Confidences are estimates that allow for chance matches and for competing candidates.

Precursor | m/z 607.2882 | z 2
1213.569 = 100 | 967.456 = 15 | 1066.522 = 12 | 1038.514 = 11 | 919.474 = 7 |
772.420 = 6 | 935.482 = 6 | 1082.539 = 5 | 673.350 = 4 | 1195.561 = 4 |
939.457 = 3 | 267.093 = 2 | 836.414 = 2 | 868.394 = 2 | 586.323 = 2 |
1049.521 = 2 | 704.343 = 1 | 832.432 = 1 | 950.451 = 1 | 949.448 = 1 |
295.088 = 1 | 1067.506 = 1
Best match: MYSKKDDVVE (confidence 99%)
Modifications: none
Formula: C52H84N12O19S
Precursor mass error: -6.4 ppm
Share of listed intensity explained: 26%
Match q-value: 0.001
Neutral mass: 1212.562 Da
Residues whose order the peaks leave open: K5-D7
Identified fragments:
704.343 → y6
832.432 → y7
868.394 → b7
919.474 → y8
939.457 → a8
949.448 → b8-H2O
950.451 → b8-H2O M+1
967.456 → b8
1066.522 → b9
1082.539 → y9

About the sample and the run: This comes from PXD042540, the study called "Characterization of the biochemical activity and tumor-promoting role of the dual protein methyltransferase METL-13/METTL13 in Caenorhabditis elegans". Species: Caenorhabditis elegans. Digestion of the proteins employed Glu-C.